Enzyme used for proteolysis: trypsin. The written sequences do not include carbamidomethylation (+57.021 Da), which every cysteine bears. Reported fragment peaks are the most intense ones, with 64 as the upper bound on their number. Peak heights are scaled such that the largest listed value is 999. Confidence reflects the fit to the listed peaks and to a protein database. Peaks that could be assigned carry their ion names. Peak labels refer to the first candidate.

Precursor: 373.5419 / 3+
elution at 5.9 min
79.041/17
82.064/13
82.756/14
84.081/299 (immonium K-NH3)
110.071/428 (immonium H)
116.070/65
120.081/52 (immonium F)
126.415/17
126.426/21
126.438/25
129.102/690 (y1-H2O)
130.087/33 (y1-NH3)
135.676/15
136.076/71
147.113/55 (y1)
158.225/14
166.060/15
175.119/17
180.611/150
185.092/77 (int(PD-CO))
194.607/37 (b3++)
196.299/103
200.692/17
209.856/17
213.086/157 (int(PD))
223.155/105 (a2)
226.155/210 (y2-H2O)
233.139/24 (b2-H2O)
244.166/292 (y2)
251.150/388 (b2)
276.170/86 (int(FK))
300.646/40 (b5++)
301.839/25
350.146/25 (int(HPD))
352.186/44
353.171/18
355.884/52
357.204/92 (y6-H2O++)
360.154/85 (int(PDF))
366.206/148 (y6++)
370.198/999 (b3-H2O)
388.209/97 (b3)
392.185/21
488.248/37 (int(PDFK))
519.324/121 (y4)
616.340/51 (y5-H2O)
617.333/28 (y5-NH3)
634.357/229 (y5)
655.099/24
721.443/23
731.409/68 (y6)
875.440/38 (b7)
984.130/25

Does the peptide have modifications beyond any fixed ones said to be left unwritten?
No, none.

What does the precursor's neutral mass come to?
The expression (m/z − 1.00728) × 3 evaluates to 1117.604 Da.

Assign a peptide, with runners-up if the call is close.
HLHPDFKPK
Match probability: 99%
Next best: n/a

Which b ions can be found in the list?
b2, b3, b5 and b7.